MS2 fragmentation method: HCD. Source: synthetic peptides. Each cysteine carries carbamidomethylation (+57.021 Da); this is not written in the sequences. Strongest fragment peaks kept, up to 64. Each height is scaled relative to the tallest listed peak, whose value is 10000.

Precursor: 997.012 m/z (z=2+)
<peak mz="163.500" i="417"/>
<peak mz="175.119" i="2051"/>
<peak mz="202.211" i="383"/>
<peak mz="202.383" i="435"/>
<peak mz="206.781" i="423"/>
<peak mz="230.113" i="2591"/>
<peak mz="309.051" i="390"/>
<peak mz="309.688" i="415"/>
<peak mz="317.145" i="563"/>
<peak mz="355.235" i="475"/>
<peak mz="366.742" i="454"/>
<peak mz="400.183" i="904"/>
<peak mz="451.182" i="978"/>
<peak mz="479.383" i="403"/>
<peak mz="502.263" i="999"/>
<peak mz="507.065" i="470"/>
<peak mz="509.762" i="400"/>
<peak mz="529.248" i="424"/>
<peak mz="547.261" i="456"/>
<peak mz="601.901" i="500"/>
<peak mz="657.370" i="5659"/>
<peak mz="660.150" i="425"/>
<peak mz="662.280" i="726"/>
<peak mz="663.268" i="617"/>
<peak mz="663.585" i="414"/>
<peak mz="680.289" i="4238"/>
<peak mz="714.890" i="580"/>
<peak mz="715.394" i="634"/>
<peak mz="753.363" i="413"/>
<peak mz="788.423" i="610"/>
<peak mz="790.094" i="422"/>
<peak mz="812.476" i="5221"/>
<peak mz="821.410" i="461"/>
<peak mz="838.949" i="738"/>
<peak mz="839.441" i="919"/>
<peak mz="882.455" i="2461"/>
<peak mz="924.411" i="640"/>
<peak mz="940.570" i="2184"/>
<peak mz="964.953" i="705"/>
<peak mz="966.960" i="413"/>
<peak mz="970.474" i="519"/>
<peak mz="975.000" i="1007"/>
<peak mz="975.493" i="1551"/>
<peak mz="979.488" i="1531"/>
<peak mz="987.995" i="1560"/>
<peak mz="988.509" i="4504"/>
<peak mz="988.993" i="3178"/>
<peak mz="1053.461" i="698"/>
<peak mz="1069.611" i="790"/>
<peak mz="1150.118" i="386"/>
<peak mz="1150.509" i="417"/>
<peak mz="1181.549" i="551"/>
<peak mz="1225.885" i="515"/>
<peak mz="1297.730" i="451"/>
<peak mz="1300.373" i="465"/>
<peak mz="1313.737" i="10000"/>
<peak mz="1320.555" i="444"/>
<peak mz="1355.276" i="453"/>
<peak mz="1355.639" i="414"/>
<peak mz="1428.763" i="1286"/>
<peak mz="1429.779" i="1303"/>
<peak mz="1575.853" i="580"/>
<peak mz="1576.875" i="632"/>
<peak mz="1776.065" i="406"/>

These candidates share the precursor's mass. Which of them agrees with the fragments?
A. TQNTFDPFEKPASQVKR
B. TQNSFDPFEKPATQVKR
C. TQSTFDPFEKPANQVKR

Answer: C
How many b and y ions match? 3 for A, 3 for B and 17 for C.

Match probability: 0.99
Fragment matches: 175.119: y(1) | 812.476: y(7) | 940.570: y(8) | 1069.611: y(9) | 1313.737: y(11) | 657.370: y(11)^2+ | 1428.763: y(12) | 714.890: y(12)^2+ | 788.423: y(13)^2+ | 838.949: y(14)^2+ | 882.455: y(15)^2+ | 230.113: b(2) | 317.145: b(3) | 680.289: b(6) | 924.411: b(8) | 1053.461: b(9) | 1181.549: b(10) | 400.183: b(4)-18 | 662.280: b(6)-18 | 663.268: b(6)-17 | 988.509: precursor-17^2+ | 451.182: int STFD | 502.263: int PFEK | 715.394: y(12)^2+ isotope